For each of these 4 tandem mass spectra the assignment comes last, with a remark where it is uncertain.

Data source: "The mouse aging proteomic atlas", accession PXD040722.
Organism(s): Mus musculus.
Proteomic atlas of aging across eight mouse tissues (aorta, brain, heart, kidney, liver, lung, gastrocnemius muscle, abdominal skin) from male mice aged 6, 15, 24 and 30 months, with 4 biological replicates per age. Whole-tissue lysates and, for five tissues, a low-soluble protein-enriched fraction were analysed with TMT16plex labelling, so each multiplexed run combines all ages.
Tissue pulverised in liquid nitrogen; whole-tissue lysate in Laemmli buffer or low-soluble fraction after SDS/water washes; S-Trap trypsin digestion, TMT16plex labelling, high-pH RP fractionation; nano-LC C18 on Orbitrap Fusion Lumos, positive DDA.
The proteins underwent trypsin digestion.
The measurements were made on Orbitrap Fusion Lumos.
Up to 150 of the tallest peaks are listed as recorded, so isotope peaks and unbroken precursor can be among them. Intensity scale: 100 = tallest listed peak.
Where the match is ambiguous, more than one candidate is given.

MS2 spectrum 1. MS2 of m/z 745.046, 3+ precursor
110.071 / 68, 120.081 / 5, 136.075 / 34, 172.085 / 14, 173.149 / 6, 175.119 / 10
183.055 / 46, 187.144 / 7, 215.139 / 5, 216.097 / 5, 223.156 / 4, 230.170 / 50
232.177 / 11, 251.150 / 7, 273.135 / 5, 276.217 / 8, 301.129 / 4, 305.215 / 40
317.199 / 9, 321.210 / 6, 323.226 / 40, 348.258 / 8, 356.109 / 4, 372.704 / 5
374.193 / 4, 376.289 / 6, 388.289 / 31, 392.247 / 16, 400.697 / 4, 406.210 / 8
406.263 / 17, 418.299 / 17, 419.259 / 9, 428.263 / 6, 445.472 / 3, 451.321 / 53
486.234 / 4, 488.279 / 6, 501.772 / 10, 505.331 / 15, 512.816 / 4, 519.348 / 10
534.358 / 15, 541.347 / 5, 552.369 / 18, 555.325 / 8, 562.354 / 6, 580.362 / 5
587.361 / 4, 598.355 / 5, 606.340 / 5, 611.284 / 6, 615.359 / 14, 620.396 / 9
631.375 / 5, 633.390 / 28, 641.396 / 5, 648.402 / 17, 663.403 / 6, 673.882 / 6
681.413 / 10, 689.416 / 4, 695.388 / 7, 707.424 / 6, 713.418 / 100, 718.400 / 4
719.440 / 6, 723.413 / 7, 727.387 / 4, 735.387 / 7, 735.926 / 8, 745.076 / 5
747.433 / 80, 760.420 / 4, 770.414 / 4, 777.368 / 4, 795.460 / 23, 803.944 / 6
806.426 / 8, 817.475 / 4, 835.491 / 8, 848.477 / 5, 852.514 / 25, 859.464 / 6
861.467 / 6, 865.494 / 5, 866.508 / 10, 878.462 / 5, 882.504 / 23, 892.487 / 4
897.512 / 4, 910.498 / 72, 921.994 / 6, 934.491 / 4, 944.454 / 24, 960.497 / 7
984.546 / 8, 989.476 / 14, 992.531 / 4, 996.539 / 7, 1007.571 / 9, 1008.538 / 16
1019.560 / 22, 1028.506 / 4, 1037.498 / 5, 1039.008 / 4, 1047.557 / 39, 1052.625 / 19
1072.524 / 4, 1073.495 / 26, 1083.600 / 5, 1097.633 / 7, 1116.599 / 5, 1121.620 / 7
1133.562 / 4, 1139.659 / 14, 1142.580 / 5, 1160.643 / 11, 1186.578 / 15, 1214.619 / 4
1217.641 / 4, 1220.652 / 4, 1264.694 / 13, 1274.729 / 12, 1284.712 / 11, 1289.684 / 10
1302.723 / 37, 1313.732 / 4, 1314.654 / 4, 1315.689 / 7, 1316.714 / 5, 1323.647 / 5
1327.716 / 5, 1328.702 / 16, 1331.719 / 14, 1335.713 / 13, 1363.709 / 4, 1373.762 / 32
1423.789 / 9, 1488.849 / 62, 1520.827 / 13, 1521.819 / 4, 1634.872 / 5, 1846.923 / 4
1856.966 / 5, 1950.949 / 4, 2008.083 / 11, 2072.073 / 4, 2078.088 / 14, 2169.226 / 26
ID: [+304.2071]-SIQNYHLEC[+45.9877]NETK[+304.2071] (confidence 0.90)
Fragment assignments: 747.43 -> b4 | 910.50 -> b5 | 110.07 -> imm(H) | 451.32 -> y1 | 305.22 -> whole tag | 1047.56 -> b6 | 136.08 -> imm(Y) | 633.39 -> b3 | 1073.50 -> y6 | 944.45 -> y5 | 795.46 -> y4 | 882.50 -> a5 | 1019.56 -> a6 | 552.37 -> y2 | 392.25 -> b1 | 1186.58 -> y7 | 505.33 -> b2 | 534.36 -> y2-H2O | 1160.64 -> b7 | 681.41 -> y3 | 1289.68 -> b8 | 719.44 -> a4 | 663.40 -> y3-H2O | 1323.65 -> y8 | 892.49 -> b5-H2O

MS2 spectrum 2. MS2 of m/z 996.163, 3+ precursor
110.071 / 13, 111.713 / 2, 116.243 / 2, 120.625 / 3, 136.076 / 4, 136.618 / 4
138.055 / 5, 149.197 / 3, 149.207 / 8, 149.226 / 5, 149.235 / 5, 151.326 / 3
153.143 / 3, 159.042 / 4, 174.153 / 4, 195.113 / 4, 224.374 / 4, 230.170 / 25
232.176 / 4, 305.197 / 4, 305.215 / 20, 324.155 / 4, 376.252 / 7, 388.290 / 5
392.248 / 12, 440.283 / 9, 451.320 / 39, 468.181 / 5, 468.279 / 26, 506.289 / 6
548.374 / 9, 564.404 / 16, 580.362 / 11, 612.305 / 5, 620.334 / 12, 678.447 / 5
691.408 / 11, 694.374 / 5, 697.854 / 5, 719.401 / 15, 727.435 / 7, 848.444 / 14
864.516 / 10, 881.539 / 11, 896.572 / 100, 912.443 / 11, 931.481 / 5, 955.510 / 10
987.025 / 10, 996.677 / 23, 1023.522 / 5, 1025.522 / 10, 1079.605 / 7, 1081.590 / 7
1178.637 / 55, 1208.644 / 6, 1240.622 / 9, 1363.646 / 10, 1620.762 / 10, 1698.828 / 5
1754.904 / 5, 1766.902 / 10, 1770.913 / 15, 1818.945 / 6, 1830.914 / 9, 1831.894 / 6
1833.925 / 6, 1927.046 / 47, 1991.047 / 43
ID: [+304.2071]-YPEW[+31.9898]LQSHQDSTPPEQFEK[+304.2071] (confidence 0.90)
Theoretical neutral mass: 2985.4642 Da
Fragment assignments: 1178.64 -> y7 | 451.32 -> y1 | 468.28 -> b1 | 305.22 -> whole tag | 110.07 -> imm(H) | 580.36 -> y2 | 912.44 -> b4 | 1025.52 -> b5 | 1620.76 -> b10 | 440.28 -> a1 | 1240.62 -> b7 | 1081.59 -> y6 | 727.44 -> y3 | 694.37 -> b3 | 468.18 -> SHQD internal | 324.16 -> PPE internal | 136.08 -> imm(Y)

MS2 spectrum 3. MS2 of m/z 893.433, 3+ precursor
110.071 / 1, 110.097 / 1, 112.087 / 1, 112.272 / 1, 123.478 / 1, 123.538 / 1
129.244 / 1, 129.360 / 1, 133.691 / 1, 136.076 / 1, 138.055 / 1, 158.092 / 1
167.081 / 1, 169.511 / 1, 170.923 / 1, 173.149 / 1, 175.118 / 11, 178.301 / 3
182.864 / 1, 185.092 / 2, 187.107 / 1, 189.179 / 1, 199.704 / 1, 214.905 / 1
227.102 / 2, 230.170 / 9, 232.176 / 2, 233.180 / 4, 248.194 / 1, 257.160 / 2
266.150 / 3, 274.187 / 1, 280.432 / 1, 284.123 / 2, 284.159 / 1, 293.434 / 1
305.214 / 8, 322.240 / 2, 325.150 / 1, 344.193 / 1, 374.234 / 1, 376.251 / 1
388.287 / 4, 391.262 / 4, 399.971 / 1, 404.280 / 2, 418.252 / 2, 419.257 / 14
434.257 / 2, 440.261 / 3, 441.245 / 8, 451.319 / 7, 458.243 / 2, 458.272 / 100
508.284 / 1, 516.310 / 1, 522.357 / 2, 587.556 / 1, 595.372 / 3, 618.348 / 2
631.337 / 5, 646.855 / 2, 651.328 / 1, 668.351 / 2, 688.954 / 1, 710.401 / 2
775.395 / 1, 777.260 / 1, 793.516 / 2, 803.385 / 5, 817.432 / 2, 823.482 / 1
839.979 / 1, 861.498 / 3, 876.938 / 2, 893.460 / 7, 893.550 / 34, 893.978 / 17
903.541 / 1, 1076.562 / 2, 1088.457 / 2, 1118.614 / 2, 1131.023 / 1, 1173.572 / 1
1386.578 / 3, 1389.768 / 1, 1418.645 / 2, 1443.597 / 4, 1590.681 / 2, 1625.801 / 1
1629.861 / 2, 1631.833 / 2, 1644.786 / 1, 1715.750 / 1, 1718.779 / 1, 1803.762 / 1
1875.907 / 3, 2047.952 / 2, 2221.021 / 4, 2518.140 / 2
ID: [+304.2071]-NPDGDK[+304.2071]GPW[+15.9949]C[+45.9877]YTTDPSVR (confidence 0.35); or [+304.2071]-NPDGDK[+304.2071]GP[+15.9949]WC[+45.9877]YTTDPSVR (confidence 0.05)
Same sequence; the site is what is uncertain.
Fragment assignments for the leading candidate: 458.27 -> y4 | 419.26 -> b1 | 175.12 -> y1 | 441.25 -> y4-NH3 | 305.21 -> whole tag | 631.34 -> b3 | 803.39 -> b5 | 391.26 -> a1 | 2221.02 -> b14 | 1443.60 -> y12 | 440.26 -> y4-H2O | 1875.91 -> y13 | 1386.58 -> y11 | 266.15 -> PSV-H2O internal | 257.16 -> y2-NH3 | 185.09 -> PS internal | 2047.95 -> y15 | 646.86 -> b7^2 | 618.35 -> b6^2 | 817.43 -> PDGDK[+304.2071] internal | 158.09 -> y1-NH3 | 1389.77 -> b8 | 274.19 -> y2 | 344.19 -> y3-NH3 | 516.31 -> b2 | 775.40 -> y7 | 136.08 -> imm(Y) | 167.08 -> PS-H2O internal | 284.16 -> PSV internal | 187.11 -> SV internal | 112.09 -> imm(R-NH3)

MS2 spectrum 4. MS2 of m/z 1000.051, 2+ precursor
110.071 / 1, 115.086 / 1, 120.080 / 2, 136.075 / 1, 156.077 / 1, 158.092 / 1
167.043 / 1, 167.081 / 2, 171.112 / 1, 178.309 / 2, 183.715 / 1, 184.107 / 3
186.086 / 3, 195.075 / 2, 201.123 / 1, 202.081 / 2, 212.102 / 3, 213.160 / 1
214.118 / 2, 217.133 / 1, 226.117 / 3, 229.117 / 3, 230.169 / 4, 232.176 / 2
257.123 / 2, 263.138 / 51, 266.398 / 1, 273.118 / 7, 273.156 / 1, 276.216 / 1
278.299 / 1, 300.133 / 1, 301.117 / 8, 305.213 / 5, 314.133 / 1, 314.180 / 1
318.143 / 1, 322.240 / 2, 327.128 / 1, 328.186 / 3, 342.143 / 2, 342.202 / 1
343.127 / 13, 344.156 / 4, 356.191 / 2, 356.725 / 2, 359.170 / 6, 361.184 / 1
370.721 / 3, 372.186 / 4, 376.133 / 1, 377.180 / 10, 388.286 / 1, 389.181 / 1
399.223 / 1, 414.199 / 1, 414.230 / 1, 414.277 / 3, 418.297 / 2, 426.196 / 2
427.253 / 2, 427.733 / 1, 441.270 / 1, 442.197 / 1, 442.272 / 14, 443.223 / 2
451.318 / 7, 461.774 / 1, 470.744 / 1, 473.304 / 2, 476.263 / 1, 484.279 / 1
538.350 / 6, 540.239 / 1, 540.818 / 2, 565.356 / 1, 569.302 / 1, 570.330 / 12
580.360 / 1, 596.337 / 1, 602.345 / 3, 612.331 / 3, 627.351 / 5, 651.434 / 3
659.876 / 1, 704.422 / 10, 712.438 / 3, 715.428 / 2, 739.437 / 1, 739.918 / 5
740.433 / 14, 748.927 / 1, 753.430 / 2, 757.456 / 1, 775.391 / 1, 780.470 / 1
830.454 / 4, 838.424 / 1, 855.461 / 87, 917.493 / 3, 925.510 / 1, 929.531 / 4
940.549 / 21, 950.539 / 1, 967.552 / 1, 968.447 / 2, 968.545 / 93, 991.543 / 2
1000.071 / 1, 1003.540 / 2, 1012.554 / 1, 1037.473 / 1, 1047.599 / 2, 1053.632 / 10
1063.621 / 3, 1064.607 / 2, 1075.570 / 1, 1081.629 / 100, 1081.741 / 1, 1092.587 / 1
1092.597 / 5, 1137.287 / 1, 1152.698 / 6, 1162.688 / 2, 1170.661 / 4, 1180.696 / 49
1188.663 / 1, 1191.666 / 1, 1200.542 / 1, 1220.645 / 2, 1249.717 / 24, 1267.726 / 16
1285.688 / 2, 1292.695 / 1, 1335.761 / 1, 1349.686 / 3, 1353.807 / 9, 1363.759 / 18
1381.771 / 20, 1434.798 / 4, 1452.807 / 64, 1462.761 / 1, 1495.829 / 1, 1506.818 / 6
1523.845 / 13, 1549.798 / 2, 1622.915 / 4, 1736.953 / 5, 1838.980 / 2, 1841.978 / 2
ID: [+304.2071]-HQGIDILVSNAAVNPF (confidence 0.99)
Theoretical neutral mass: 1998.0859 Da
Peptide ends: one end was not made by the enzyme
Fragment assignments: 1081.63 -> b7 | 968.55 -> b6 | 855.46 -> b5 | 1452.81 -> b11 | 263.14 -> y2 | 1180.70 -> b8 | 1249.72 -> b9-H2O | 940.55 -> a6 | 1381.77 -> b10 | 1363.76 -> b10-H2O | 1267.73 -> b9 | 740.43 -> b4 | 442.27 -> b1 | 1523.85 -> b12 | 570.33 -> b2 | 377.18 -> y3 | 1053.63 -> a7 | 273.12 -> SNA internal | 1506.82 -> b12-NH3 | 359.17 -> y3-H2O | 1152.70 -> a8 | 627.35 -> b3 | 1736.95 -> b14 | 305.21 -> whole tag | 344.16 -> SNAA internal | 1622.92 -> b13 | 372.19 -> VSNA internal | 1434.80 -> b11-H2O | 212.10 -> NP internal | 712.44 -> a4 | 414.28 -> a1 | 184.11 -> NP-CO internal | 186.09 -> QG internal | 229.12 -> ID internal | 1063.62 -> b7-H2O | 202.08 -> SN internal | 356.19 -> NAAV internal | 214.12 -> VN internal | 257.12 -> NAA internal | 1162.69 -> b8-H2O | 120.08 -> imm(F) | 1064.61 -> b7-NH3 | 441.27 -> DILV internal | 171.11 -> GI internal | 414.20 -> QGID internal | 158.09 -> QG-CO internal | 399.22 -> GIDI internal | 950.54 -> b6-H2O | 342.20 -> IDI internal | 414.23 -> LVSN internal | 201.12 -> ID-CO internal | 110.07 -> imm(H) | 213.16 -> LV internal